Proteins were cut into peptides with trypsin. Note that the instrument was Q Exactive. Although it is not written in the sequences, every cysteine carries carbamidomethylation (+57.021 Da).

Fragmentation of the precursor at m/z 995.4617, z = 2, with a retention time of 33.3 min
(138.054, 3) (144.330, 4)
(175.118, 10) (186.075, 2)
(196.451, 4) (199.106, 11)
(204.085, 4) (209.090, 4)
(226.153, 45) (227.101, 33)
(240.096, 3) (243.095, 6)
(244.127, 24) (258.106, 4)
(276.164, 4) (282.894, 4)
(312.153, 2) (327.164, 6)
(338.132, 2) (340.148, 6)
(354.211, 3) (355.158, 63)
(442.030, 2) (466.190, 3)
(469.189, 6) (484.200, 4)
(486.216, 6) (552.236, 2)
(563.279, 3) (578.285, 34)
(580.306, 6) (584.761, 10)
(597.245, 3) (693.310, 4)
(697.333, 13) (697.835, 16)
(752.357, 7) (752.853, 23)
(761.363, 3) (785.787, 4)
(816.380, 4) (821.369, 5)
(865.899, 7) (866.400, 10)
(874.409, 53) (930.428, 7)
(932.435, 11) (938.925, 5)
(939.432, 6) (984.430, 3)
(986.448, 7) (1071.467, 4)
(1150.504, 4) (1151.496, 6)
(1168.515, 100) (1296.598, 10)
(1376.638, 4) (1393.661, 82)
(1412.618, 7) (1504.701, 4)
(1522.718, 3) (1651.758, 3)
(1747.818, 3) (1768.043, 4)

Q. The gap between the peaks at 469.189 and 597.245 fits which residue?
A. They sit 128.056 apart, and that matches glutamine (Q) (residue mass 128.059).

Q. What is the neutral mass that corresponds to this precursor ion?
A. A neutral mass of 1988.909 Da follows from (m/z − 1.00728) × 2.

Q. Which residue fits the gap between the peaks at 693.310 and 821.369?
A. Between the peaks lies a gap of 128.059, matching glutamine (Q), for which the residue mass is 128.059.

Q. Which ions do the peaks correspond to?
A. 175.118 y(1) +R, 276.164 y(2) +T, 578.285 y(5) +SNT, 693.310 y(6) +D, 821.369 y(7) +Q, 984.430 y(8) +Y, 1071.467 y(9) +S, 1168.515 y(10) +P, 584.761 y(10)^2+, 1296.598 y(11) +K, 1393.661 y(12) +P, 697.333 y(12)^2+, 761.363 y(13)^2+ +Q, 1747.818 y(15) +PE, 874.409 y(15)^2+, 938.925 y(16)^2+ +E, 243.095 b(2) +(+42.01)-AE, 340.148 b(3) +P, 469.189 b(4) +E, 597.245 b(5) +Q, 1412.618 b(12), 484.200 y(8)-17^2+, 1150.504 y(10)-18, 1151.496 y(10)-17, 1376.638 y(12)-17, 1504.701 y(13)-17, 752.357 y(13)-18^2+, 752.853 y(13)-17^2+, 865.899 y(15)-17^2+, 312.153 a(3), 986.448 precursor-18^2+, 199.106 int. EP-28, 209.090 int. EP-18, 226.153 int. PK, 227.101 int. EP, 240.096 int. EQ-18, 258.106 int. EQ, 354.211 int. QPK, 355.158 int. PEQ, 580.306 int. PEQPK, 697.835 y(12)^2+ M+1, 866.400 y(15)-17^2+ M+1, 939.432 y(16)^2+ M+1

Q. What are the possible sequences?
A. (+42.01)-AEPEQPKPSYQDSNTTR (prob. 99%)

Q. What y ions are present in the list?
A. y1, y2, y5, y6, y7, y8, y9, y10, y11, y12, y13, y15 and y16.

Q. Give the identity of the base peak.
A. The peak at m/z 1168.515 is the ion y(10), which here means the last 10 residues (PSYQDSNTTR), charge 1+.